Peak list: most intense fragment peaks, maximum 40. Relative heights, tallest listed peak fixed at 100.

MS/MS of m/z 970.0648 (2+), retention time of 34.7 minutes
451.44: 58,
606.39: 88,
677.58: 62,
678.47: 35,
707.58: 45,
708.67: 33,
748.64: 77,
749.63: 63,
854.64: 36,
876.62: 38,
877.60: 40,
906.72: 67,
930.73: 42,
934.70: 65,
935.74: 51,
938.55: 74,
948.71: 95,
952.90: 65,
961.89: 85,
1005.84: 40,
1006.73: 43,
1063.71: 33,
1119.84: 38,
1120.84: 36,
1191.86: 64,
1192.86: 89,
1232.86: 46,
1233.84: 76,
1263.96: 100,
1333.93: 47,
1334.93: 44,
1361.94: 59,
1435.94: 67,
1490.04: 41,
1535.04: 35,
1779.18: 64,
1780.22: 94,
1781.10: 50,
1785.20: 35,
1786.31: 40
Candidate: (+304.21)-TVTAAGAENIQQK(+304.21)
ID confidence: 99%
Other contenders: none in contention
Molecular formula: C71[13C]14H145N19[15N]4O27
Theoretical neutral mass: 1938.1031 Da
Precursor error: +6.1 ppm
Explained intensity: 35%
Bonds covered: 8 of 12
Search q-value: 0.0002
Neutral mass: 1938.115 Da
Stretches of unproven order: T1-T3, G6-A7
Peak assignments: y1+ (451.44), b3+ (606.39), b4+ (677.58), b4+ M+1 (678.47), y3+ (707.58), b5+ (748.64), b7+ (876.62), y5+ (934.70), b8+ (1005.84), y6+ (1063.71), b9+ (1119.84), y8+ (1191.86), b10+ (1232.86), y10+ (1333.93), y10+ M+1 (1334.93)

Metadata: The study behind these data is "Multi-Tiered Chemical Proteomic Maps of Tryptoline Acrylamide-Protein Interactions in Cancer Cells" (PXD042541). The sample material stems from Homo sapiens. Sample conditions: strain: Ramos; material: cells. The proteins had been digested by trypsin. Fragmentation | CID. Fragments were measured at unit resolution, so match them within 0.5 m/z.